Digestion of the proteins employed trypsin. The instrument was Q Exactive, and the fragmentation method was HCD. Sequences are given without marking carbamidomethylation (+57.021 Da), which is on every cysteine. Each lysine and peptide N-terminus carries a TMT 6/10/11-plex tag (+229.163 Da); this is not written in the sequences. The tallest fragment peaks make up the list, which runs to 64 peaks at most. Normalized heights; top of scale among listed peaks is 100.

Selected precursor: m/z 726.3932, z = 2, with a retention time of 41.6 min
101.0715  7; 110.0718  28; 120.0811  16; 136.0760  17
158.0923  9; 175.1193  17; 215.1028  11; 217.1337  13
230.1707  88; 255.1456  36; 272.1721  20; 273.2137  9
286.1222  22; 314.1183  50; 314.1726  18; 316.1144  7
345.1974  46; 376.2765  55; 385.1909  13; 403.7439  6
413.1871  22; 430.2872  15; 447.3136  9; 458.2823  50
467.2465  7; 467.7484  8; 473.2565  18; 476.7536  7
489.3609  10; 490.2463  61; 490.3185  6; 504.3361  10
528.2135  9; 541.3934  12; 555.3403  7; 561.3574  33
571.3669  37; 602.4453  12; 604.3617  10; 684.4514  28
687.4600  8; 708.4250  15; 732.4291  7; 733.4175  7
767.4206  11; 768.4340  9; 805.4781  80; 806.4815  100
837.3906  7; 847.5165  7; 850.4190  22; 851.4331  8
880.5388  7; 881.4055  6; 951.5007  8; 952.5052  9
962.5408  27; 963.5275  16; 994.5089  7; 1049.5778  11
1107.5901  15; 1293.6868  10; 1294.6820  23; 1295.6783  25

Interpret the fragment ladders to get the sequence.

The precursor at m/z 726.3932, charge 2+, has a neutral mass of 1450.772 Da.

For the y series, read from the C-terminus and start from water plus a proton (19.018):
y1 175.1193: +156.1015 = R
y2 272.1721: +97.0528 = P
y4 490.2463: +218.0742 = a gap (could be A + M(+15.99), or M + S, in either order)
y ion 994.5089: +504.2626 = a stretch of undetermined residues
y ion 1107.5901: +113.0812 = L/I
Final y -> MH+: 344.19 = D with the terminal +229.16

b series from the N-terminal end, starting value H+ (1.007):
b1 345.1974: +344.1901 = D with the terminal +229.16
b2 458.2823: +113.0849 = L/I
b3 571.3669: +113.0846 = L/I
b4 684.4514: +113.0845 = L/I
b5 847.5165: +163.0651 = Y
b6 962.5408: +115.0243 = D
b7 1049.5778: +87.0370 = S
Difference between MH+ less water and the last b ion: 384.19 = a stretch of undetermined residues

Joining the ladders at b 1049.5778 and y 272.1721: 131.04 = M

The matched peptide is DLLIYDSMPR, calculated mass 1450.769 Da. The ladders do not distinguish L from I.

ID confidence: near certain
What each peak is: Y immonium at 136.0760 | y1-NH3 at 158.0923 | y1 at 175.1193 | tag ion at 230.1707 | y2-NH3 at 255.1456 | y2 at 272.1721 | b1 at 345.1974 | a2 at 430.2872 | b2 at 458.2823 | y4 at 490.2463 | b3 at 571.3669 | b4 at 684.4514 | b5 at 847.5165 | b6 at 962.5408 | y8 at 994.5089 | b7 at 1049.5778 | y9 at 1107.5901